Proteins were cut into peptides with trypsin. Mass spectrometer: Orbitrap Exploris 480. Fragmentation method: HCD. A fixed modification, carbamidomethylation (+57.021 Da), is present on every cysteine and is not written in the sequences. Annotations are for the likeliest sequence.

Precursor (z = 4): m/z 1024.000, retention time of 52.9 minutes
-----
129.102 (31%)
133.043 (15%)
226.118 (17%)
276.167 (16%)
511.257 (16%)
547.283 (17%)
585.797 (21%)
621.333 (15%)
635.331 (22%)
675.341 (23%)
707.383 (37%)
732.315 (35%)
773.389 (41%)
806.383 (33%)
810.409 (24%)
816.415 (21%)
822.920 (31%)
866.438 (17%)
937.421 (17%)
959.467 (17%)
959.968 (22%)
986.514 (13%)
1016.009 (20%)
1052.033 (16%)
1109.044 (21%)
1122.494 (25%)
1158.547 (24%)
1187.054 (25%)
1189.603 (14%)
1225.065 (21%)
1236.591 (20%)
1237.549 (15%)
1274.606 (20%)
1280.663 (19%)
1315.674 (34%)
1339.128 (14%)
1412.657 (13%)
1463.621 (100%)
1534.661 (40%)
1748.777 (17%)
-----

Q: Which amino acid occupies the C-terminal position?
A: R, arginine.

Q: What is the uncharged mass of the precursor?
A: Result 4091.971 Da; calc: (m/z − 1.00728) × 4.

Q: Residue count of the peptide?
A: It has 37 residues.

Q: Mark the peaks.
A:
mz,ion
226.118,int. PQ
276.167,y2
511.257,b4
547.283,y5
585.797,b10^2
635.331,b11^2
675.341,y6
707.383,b6
732.315,y13^2
773.389,b13^2
806.383,y7
822.920,b14^2
866.438,b15^2
937.421,y8
959.467,b17^2
959.968,b17^2+i
1016.009,b18^2
1109.044,b20^2
1122.494,y10
1225.065,y23^2
1274.606,y24^2
1315.674,b24^2
1339.128,y25^2
1412.657,y26^2
1463.621,y13
1534.661,y14
1748.777,y16

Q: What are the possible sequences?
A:
1. RPQEPVKYGDVFEVSGELADKTIAPEDANMMQAAETR | 99%

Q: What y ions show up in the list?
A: y2, y5, y6, y7, y8, y10, y13, y14, y16, y23, y24, y25 and y26.